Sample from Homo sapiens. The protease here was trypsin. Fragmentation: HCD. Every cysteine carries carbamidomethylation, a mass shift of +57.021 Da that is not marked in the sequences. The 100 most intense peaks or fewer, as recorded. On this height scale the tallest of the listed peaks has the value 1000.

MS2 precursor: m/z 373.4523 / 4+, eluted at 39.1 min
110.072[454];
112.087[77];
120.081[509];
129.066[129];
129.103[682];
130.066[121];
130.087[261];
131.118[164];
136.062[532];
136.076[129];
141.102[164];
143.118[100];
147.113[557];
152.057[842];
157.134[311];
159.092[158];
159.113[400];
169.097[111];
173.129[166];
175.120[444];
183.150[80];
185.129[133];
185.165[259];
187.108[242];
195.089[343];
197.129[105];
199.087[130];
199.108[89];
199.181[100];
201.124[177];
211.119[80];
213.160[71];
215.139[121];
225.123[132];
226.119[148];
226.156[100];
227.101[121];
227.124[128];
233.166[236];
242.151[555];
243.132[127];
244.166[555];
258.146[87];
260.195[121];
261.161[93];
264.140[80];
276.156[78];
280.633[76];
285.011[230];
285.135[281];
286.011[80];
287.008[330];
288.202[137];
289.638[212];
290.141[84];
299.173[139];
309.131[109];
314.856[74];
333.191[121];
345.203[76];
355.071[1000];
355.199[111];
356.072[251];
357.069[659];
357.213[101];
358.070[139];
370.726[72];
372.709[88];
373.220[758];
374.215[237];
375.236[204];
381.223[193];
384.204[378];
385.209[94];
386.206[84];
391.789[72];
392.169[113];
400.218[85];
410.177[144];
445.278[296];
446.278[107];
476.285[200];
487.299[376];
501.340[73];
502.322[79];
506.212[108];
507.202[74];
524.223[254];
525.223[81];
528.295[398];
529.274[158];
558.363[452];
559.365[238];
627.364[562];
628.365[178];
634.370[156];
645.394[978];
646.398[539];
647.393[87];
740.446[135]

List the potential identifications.
  GHNTNVGAIVFHPK - 99%

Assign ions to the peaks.
147.113 -> y(1), 244.166 -> y(2), 381.223 -> y(3), 528.295 -> y(4), 627.364 -> y(5), 740.446 -> y(6), 370.726 -> y(6)²⁺, 195.089 -> b(2), 309.131 -> b(3), 410.177 -> b(4), 524.223 -> b(5), 129.103 -> y(1)-H2O, 130.087 -> y(1)-NH3, 226.156 -> y(2)-H2O, 392.169 -> b(4)-H2O, 506.212 -> b(5)-H2O, 507.202 -> b(5)-NH3, 242.151 -> int. GAI, 384.204 -> int. VFH, 110.072 -> immonium H, 120.081 -> immonium F, 385.209 -> int. VFH 13C, 525.223 -> b(5) 13C, 628.365 -> y(5) 13C

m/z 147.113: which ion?
Peak m/z 147.113 -> y(1): the last residue (K), charge 1+.